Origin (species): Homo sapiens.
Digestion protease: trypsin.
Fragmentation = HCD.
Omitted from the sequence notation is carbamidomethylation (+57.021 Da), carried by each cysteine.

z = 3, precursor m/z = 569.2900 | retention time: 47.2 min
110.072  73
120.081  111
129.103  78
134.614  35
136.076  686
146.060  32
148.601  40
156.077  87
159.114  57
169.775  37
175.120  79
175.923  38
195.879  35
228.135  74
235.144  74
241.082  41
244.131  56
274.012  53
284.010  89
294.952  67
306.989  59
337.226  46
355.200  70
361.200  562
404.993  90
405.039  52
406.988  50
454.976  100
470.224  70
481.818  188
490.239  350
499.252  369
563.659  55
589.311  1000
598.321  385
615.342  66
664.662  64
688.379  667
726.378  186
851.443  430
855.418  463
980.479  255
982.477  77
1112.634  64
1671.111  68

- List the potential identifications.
  KDPSAVQEYVVEWR
How sure: confident, 99%

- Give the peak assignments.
  imm Y (136.076); y1 (175.120); int(VQ) (228.135); b2 (244.131); int(PSAV) (355.200); y2 (361.200); y3 (490.239); b5 (499.252); y4 (589.311); b6 (598.321); y5 (688.379); b7 (726.378); y6 (851.443); b8 (855.418); y7 (980.479)